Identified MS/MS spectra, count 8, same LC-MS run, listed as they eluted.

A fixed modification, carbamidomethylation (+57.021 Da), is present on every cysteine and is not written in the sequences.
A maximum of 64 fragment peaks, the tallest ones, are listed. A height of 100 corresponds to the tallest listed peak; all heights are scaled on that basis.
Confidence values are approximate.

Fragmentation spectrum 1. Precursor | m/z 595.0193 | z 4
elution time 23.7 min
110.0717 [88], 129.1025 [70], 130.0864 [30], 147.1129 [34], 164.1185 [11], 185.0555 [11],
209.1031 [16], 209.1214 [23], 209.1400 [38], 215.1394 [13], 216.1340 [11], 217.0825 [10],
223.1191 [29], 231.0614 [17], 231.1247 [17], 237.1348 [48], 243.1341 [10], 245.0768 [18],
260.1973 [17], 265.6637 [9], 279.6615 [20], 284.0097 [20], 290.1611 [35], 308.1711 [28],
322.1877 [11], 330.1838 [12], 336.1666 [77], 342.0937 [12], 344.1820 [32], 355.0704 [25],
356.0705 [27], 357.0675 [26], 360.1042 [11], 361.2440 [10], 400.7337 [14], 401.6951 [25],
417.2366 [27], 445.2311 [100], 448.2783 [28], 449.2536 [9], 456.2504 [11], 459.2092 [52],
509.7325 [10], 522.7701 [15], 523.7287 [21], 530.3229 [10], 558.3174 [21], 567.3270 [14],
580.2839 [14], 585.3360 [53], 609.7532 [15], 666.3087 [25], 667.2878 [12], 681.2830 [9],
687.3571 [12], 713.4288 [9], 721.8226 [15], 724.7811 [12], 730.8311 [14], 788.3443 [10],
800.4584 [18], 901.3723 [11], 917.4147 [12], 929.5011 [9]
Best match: HVAHLEDDEGDDDESKHSTLK
Chance of being right: 0.99
Other candidates: -
Mods: none; Chemical formula: C97H149N29O41
Peak annotations: 110.0717 imm H; 129.1025 y1-H2O; 130.0864 y1-NH3; 147.1129 y1; 209.1031 int. AH; 209.1400 a2; 215.1394 int. TL; 216.1340 int. SK; 217.0825 int. ES; 223.1191 b4^2; 231.0614 int. DD; 237.1348 b2; 243.1341 int. LE; 245.0768 int. ED; 260.1973 y2; 279.6615 b5^2; 290.1611 b3-H2O; 308.1711 b3; 322.1877 int. AHL; 342.0937 int. EDD-H2O; 344.1820 b6^2; 360.1042 int. EDD; 361.2440 y3; 400.7337 y7^2; 401.6951 b7^2; 417.2366 a4; 445.2311 b4; 448.2783 y4; 456.2504 y8-H2O^2; 459.2092 b8^2; 522.7701 y9^2; 523.7287 b9^2; 530.3229 a5; 558.3174 b5; 567.3270 y5-H2O; 580.2839 y10^2; 585.3360 y5; 609.7532 b11^2; 666.3087 y12^2; 687.3571 b6; 713.4288 y6; 721.8226 y13-H2O^2; 724.7811 b13^2; 730.8311 y13^2; 788.3443 y14^2; 800.4584 y7; 901.3723 y16-H2O^2; 917.4147 b8; 929.5011 y8

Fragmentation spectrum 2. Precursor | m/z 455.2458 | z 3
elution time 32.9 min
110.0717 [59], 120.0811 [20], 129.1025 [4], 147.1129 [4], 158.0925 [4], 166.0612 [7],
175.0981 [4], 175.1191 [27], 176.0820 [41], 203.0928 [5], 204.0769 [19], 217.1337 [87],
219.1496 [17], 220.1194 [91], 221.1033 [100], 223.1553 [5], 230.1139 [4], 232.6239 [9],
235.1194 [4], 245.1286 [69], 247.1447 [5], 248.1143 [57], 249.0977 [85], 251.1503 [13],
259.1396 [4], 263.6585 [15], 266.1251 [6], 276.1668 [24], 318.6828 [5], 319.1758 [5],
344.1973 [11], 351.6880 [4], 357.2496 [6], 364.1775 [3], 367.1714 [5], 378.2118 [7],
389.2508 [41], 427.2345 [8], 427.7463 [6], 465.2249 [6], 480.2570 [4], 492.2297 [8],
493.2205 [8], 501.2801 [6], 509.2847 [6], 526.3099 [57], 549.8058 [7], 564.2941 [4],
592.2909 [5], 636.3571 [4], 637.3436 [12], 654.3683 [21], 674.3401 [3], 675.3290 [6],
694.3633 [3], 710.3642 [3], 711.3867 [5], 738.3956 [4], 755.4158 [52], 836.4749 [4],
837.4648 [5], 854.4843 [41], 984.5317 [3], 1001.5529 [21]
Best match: QHPFVTQHLTR
Chance of being right: 0.99
Other candidates: -
Mods: none; Chemical formula: C61H94N20O16
Peak annotations: 110.0717 imm H; 120.0811 imm F; 158.0925 y1-NH3; 175.1191 y1; 217.1337 int. PF-CO; 219.1496 int. FV-CO; 223.1553 int. HL-CO; 230.1139 int. TQ; 235.1194 int. HP; 245.1286 int. PF; 247.1447 int. FV; 248.1143 b2-H2O; 249.0977 b2-NH3; 251.1503 int. HL; 259.1396 y2-NH3; 263.6585 y4^2; 266.1251 b2; 276.1668 y2; 318.6828 y5-H2O^2; 319.1758 y5-NH3^2; 344.1973 int. PFV; 367.1714 int. TQH; 378.2118 y6^2; 389.2508 y3; 427.7463 y7^2; 480.2570 int. TQHL; 493.2205 b4-NH3; 501.2801 y8^2; 509.2847 y4-NH3; 526.3099 y4; 549.8058 y9^2; 592.2909 b5-NH3; 636.3571 y5-H2O; 637.3436 y5-NH3; 654.3683 y5; 710.3642 b6; 738.3956 y6-NH3; 755.4158 y6; 836.4749 y7-H2O; 837.4648 y7-NH3; 854.4843 y7; 984.5317 y8-NH3; 1001.5529 y8

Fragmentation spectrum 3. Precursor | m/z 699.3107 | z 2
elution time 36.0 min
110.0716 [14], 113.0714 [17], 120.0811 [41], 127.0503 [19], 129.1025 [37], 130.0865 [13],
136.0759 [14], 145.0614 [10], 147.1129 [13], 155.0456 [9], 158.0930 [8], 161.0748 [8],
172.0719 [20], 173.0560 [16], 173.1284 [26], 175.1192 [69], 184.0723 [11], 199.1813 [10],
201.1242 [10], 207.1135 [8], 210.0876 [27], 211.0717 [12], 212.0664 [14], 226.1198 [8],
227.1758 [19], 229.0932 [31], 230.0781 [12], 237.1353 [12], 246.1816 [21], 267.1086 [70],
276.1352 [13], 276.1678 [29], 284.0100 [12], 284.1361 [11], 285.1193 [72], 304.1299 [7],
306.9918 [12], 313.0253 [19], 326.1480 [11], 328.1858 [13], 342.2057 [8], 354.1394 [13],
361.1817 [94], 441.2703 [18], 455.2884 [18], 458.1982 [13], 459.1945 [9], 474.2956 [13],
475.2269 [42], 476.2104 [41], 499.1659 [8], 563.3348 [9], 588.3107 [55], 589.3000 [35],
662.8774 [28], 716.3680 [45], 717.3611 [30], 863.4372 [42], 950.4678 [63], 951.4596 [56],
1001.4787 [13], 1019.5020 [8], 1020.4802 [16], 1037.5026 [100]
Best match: GN[Deamidated]GMSSFQLNGER
Chance of being right: 0.99
Other candidates: -
Mods: deamidation on N2; Chemical formula: C56H88N18O22S
Peak annotations: 120.0811 imm F; 145.0614 a2; 155.0456 b2-H2O; 158.0930 y1-NH3; 172.0719 int. NG; 173.0560 b2; 175.1192 y1; 212.0664 b3-H2O; 230.0781 b3; 276.1352 int. FQ; 361.1817 y3; 458.1982 y4-NH3; 475.2269 y4; 588.3107 y5; 716.3680 y6; 863.4372 y7; 950.4678 y8; 1020.4802 y9-NH3; 1037.5026 y9

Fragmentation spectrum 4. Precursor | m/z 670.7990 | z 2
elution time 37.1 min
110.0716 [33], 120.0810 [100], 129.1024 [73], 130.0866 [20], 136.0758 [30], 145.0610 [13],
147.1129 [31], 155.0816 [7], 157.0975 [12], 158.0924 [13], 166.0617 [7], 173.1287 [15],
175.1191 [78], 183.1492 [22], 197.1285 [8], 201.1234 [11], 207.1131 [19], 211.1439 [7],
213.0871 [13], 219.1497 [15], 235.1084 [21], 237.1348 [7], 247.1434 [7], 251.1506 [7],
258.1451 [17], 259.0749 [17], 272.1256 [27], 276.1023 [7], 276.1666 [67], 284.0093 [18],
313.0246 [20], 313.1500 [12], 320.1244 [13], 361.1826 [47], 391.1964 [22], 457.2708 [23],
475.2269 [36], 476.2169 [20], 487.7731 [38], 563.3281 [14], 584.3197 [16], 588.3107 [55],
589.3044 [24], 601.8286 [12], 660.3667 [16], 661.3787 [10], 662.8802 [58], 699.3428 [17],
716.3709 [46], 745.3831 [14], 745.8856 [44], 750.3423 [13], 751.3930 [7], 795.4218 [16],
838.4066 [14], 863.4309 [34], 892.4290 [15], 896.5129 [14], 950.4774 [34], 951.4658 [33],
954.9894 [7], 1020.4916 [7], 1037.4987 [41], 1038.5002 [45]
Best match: N[Deamidated]GMSSFQLNGER
Chance of being right: 0.99
Other candidates: -
Mods: deamidation on N1; Chemical formula: C54H85N17O21S
Peak annotations: 120.0810 imm F; 145.0610 a2; 158.0924 y1-NH3; 175.1191 y1; 276.1023 a3; 361.1826 y3; 475.2269 y4; 588.3107 y5; 699.3428 y6-NH3; 716.3709 y6; 863.4309 y7; 950.4774 y8; 1037.4987 y9; 1038.5002 y9+i

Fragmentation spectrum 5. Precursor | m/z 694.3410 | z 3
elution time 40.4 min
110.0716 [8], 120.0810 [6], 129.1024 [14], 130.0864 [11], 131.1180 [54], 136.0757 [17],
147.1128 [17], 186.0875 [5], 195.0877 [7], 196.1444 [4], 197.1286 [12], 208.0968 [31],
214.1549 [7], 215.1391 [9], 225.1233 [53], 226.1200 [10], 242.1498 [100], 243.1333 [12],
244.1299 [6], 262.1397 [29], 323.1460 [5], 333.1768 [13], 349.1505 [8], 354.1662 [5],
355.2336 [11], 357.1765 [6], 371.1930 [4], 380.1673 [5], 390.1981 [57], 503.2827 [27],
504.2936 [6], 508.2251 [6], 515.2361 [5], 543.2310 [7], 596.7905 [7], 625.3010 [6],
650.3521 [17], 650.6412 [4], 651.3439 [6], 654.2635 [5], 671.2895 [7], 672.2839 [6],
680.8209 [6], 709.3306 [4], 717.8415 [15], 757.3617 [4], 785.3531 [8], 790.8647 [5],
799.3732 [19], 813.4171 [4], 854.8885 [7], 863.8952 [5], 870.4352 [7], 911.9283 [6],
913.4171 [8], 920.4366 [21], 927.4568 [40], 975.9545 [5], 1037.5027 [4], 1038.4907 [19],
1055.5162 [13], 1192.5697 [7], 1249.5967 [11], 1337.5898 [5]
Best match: LQLEYGQGHQGGYFLGAN[Deamidated]K
Chance of being right: 0.99
Other candidates: -
Mods: deamidation on N18; Chemical formula: C94H137N25O29
Peak annotations: 110.0716 imm H; 120.0810 imm F; 129.1024 y1-H2O; 130.0864 y1-NH3; 136.0757 imm Y; 147.1128 y1; 186.0875 int. GQ; 195.0877 int. GH; 214.1549 a2; 215.1391 int. LE-CO; 225.1233 b2-NH3; 242.1498 b2; 243.1333 int. LE; 244.1299 y2-H2O; 262.1397 y2; 323.1460 int. QGH; 333.1768 y3; 349.1505 int. YGQ; 355.2336 b3; 357.1765 int. LGAN[Deamidated]; 371.1930 int. QLE; 380.1673 int. GQGH; 390.1981 y4; 503.2827 y5; 596.7905 y11^2; 625.3010 y12^2; 650.3521 y6; 680.8209 y13-NH3^2; 709.3306 y14-NH3^2; 717.8415 y14^2; 790.8647 y15-NH3^2; 799.3732 y15^2; 813.4171 y7; 854.8885 y16-H2O^2; 863.8952 y16^2; 870.4352 y8; 911.9283 y17-NH3^2; 920.4366 y17^2; 927.4568 y9; 975.9545 y18-NH3^2; 1038.4907 y10-NH3; 1055.5162 y10; 1192.5697 y11; 1249.5967 y12

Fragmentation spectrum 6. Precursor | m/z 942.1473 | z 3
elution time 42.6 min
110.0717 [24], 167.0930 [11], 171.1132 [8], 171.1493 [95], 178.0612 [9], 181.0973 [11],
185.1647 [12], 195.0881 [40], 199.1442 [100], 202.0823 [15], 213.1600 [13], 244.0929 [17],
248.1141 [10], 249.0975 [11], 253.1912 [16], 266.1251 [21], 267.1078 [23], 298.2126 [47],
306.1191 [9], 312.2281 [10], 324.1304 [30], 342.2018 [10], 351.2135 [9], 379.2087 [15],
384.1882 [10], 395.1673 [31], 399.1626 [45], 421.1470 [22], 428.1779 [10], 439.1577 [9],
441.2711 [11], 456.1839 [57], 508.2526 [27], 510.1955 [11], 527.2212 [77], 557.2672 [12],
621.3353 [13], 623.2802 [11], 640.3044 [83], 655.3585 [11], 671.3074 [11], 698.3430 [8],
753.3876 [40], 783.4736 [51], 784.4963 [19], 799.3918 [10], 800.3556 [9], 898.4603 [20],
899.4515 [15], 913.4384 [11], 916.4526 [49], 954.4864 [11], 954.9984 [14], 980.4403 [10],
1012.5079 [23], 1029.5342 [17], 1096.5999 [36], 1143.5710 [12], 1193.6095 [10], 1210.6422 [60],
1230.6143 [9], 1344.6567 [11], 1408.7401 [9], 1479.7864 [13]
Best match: VVVLESRPTDNPTANSNLYILAGHEN as its M+1 isotope
Chance of being right: 0.90
Other candidates: -
Mods: none; Chemical formula: C122H195N35O42
Peak annotations: 110.0717 imm H; 167.0930 int. GH-CO; 171.1493 a2; 185.1647 int. VL-CO; 195.0881 int. GH; 199.1442 b2; 202.0823 int. NS; 213.1600 int. VL; 244.0929 y2-H2O; 249.0975 int. HE-H2O; 266.1251 int. AGH; 267.1078 int. HE; 298.2126 b3; 306.1191 int. GHE-H2O; 312.2281 int. VVL; 324.1304 int. GHE; 342.2018 int. VLE; 379.2087 int. LAGH; 384.1882 int. NPTA; 395.1673 int. AGHE; 399.1626 y3; 428.1779 int. PTDN; 439.1577 y4-NH3; 441.2711 int. VVLE; 456.1839 y4; 510.1955 y5-NH3; 527.2212 y5; 623.2802 y6-NH3; 640.3044 y6; 753.3876 y7; 783.4736 b7; 916.4526 y8; 954.4864 b18^2; 1012.5079 y9-NH3; 1029.5342 y9; 1096.5999 b10; 1143.5710 y10; 1193.6095 b11-NH3; 1210.6422 b11; 1230.6143 y11; 1344.6567 y12; 1408.7401 b13; 1479.7864 b14

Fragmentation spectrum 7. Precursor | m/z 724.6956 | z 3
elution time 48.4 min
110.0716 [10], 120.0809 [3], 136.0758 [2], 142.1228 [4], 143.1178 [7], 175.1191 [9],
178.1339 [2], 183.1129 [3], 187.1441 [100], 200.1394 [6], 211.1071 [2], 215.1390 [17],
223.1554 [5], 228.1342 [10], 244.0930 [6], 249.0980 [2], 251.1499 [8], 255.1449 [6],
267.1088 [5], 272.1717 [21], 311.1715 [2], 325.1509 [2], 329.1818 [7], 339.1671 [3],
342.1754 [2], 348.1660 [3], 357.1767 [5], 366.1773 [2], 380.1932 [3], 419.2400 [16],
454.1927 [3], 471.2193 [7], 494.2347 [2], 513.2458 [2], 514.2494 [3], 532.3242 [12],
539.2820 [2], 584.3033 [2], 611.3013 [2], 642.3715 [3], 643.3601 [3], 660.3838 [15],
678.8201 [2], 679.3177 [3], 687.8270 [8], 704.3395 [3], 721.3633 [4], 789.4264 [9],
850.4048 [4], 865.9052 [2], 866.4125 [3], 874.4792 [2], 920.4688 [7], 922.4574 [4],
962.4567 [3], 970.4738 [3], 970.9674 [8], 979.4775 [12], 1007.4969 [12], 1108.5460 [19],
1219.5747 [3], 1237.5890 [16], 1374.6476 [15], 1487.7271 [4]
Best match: TLNLNELHETSMEQLFPR
Chance of being right: 0.99
Other candidates: -
Mods: none; Chemical formula: C94H150N26O31S
Peak annotations: 110.0716 imm H; 120.0809 imm F; 175.1191 y1; 187.1441 a2; 200.1394 int. LN-CO; 215.1390 b2; 223.1554 int. LH-CO; 228.1342 int. LN; 244.0930 int. NE; 249.0980 int. HE-H2O; 251.1499 int. LH; 255.1449 y2-NH3; 267.1088 int. HE; 272.1717 y2; 311.1715 b3-H2O; 329.1818 b3; 339.1671 int. LNE-H2O; 342.1754 int. NLN; 357.1767 int. LNE; 380.1932 int. ELH; 419.2400 y3; 471.2193 int. NLNE; 494.2347 int. NELH; 532.3242 y4; 539.2820 b5-NH3; 643.3601 y5-NH3; 660.3838 y5; 678.8201 y11-H2O^2; 679.3177 y11-NH3^2; 687.8270 y11^2; 789.4264 y6; 865.9052 y14^2; 866.4125 y14^2+i; 920.4688 y7; 922.4574 y15^2; 970.4738 y16-H2O^2; 970.9674 y16-NH3^2; 979.4775 y16^2; 1007.4969 y8; 1108.5460 y9; 1219.5747 y10-H2O; 1237.5890 y10; 1374.6476 y11; 1487.7271 y12

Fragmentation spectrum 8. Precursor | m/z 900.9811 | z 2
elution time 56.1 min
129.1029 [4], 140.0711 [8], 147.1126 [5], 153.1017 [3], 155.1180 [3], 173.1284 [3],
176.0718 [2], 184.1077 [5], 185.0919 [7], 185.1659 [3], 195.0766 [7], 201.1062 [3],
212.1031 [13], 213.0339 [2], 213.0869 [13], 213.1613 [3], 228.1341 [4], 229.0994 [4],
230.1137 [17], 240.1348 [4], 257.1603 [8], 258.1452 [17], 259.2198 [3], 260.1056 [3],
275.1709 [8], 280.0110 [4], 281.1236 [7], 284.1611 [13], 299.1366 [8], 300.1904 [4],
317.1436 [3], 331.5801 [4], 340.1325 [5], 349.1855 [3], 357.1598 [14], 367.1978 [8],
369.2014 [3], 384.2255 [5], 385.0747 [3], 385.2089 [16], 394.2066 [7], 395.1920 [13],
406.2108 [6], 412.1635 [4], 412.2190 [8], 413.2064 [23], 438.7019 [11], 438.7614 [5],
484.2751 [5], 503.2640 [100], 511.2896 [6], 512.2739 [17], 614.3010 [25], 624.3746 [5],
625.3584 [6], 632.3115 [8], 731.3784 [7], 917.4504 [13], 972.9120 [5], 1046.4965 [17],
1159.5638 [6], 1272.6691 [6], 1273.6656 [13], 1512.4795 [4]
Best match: QTSIVLLEWVEPMQK
Chance of being right: 0.99
Other candidates: -
Mods: none; Chemical formula: C82H133N19O24S
Peak annotations: 129.1029 y1-H2O; 147.1126 y1; 185.1659 int. IV-CO; 201.1062 int. PM-CO; 212.1031 b2-H2O; 213.0869 b2-NH3; 213.1613 int. IV; 229.0994 int. PM; 230.1137 b2; 257.1603 y2-H2O; 258.1452 y2-NH3; 260.1056 int. MQ; 275.1709 y2; 299.1366 b3-H2O; 300.1904 int. SIV; 317.1436 b3; 357.1598 int. PMQ; 406.2108 y3; 412.2190 b4-H2O; 413.2064 b4-NH3; 503.2640 y4; 511.2896 b5-H2O; 512.2739 b5-NH3; 614.3010 y5-H2O; 624.3746 b6-H2O; 625.3584 b6-NH3; 632.3115 y5; 731.3784 y6; 917.4504 y7; 1046.4965 y8; 1159.5638 y9; 1272.6691 y10

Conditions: The analysed material came from Homo sapiens. MS2 fragmentation method: HCD.